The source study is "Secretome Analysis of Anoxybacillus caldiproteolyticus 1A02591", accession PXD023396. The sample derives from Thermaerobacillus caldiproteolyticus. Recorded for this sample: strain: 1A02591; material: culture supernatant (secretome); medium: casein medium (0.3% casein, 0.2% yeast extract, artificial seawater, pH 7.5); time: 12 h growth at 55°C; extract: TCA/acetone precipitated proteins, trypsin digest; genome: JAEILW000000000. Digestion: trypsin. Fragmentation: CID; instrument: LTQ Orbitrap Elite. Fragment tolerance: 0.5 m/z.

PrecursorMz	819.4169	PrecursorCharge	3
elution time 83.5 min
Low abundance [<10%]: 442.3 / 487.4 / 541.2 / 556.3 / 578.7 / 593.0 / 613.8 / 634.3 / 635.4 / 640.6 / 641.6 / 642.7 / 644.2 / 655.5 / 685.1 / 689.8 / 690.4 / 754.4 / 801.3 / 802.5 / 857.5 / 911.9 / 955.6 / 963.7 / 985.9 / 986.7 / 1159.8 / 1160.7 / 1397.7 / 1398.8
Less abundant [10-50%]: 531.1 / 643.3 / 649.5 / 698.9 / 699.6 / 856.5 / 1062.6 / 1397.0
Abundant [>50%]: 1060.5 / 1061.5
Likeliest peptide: NVSKGEQIPAMAAVPPTMFPENK
Certainty: 90%
PTMs: none
Chemical formula: C108H174N28O33S2
Calculated mass: 2455.2240 Da
Error: +2.0 ppm
Matched intensity: 71%
Bonds covered: 7 of 22
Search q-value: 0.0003
Neutral mass: 2455.229 Da
Order not fixed by the main ion series: N1-I8, P9-M11, P16-M18, P20-K23
Identified fragments: y4 (487.4) | y9(2+) (531.1) | b11(2+) (578.7) | y5 (634.3) | b13-H2O(2+) (640.6) | y12-H2O(2+) (642.7) | b13(2+) (649.5) | b14(2+) (698.9) | y15(2+) (801.3) | b8 (856.5) | y8 (963.7) | b19(2+) (985.9) | y9 (1060.5) | y9 isotope (1061.5) | y10 (1159.8) | y10 isotope (1160.7) | b14 (1397.0)